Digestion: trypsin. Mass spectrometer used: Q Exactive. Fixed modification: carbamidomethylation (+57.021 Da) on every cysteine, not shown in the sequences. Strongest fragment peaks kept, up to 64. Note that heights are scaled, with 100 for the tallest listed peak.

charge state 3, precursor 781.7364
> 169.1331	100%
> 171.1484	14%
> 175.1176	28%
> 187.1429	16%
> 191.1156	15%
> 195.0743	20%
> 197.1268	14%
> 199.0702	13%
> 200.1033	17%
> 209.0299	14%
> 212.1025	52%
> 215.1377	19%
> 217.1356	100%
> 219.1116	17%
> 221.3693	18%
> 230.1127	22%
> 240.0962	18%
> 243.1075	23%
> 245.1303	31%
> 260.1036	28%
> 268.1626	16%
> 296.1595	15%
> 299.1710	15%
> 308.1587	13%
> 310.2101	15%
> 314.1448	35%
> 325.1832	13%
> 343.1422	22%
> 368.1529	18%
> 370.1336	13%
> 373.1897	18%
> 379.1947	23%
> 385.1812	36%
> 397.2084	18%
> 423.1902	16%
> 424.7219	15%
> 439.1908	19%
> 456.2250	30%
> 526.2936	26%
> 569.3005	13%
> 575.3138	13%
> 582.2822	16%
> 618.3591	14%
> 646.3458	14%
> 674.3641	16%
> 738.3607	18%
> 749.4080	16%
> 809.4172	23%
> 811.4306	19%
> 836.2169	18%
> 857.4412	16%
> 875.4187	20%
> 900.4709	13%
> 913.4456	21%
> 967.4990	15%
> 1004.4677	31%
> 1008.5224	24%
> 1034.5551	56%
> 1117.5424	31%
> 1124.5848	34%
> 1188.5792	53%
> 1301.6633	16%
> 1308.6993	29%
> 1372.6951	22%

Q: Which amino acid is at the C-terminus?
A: Residue: lysine (K).

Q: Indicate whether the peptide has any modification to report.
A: Yes. Modification(s): oxidation on M19.

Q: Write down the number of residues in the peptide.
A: Peptide length = 21 residues.

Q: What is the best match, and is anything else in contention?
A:
- LMQTIANQAAIAIEHTTLM(ox)EK (0.99)

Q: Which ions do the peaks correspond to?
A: 423.1902 = y3; 212.1025 = y3 2+; 738.3607 = y6; 875.4187 = y7; 1004.4677 = y8; 1117.5424 = y9; 1188.5792 = y10; 1301.6633 = y11; 1372.6951 = y12; 245.1303 = b2; 373.1897 = b3; 900.4709 = b8; 674.3641 = y6-CH4SO; 1124.5848 = y10-CH4SO; 1308.6993 = y12-CH4SO; 456.2250 = b4-H2O; 569.3005 = b5-H2O; 217.1356 = a2; 299.1710 = int. IAN; 314.1448 = int. ANQ; 368.1529 = int. EHT; 385.1812 = int. ANQA

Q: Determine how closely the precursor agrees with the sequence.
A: -4.3 ppm, based on a calculated m/z of 781.7397.

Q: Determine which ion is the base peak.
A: m/z 217.1356 corresponds to a2, i.e. the first 2 residues (LM), charge 1+, minus CO.